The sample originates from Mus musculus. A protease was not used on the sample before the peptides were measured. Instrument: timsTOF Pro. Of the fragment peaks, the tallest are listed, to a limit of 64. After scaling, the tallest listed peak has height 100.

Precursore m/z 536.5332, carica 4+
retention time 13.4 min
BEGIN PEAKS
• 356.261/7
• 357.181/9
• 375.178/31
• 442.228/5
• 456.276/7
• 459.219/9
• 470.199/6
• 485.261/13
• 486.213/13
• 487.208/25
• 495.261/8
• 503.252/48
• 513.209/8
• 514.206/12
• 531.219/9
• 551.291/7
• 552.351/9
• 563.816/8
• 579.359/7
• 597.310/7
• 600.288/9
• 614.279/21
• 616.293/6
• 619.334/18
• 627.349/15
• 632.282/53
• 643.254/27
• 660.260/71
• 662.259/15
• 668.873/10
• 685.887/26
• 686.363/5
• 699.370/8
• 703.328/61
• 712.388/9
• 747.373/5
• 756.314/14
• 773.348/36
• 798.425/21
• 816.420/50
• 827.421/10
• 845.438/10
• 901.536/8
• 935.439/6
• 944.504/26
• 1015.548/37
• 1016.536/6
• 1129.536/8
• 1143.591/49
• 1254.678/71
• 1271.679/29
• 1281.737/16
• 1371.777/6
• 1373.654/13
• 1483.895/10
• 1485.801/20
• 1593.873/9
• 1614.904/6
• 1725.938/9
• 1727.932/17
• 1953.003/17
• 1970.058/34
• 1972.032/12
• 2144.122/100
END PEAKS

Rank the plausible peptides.
  (ac)-MDKNELVQKAKLAEQAER (prob. 0.99)

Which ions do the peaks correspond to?
357.18 is y3-H2O, 442.23 is int(LAEQ), 487.21 is int(DKNE), 503.25 is y4, 513.21 is b4-H2O, 531.22 is b4, 563.82 is y10-NH3++, 614.28 is y5-H2O, 627.35 is y11-H2O++, 660.26 is b5, 685.89 is y12++, 703.33 is y6, 712.39 is b12-NH3++, 756.31 is b6-NH3, 773.35 is b6, 798.43 is y14-NH3++, 816.42 is y7, 944.50 is y8, 1015.55 is y9, 1254.68 is y11-NH3, 1271.68 is y11, 1953.00 is y17-NH3, 1970.06 is y17

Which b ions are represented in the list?
b4, b5 and b6.

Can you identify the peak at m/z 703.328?
Peak at m/z 703.328, assigned y6: the last 6 residues (AEQAER), charge 1+.

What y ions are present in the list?
y4, y6, y7, y8, y9, y11, y12 and y17.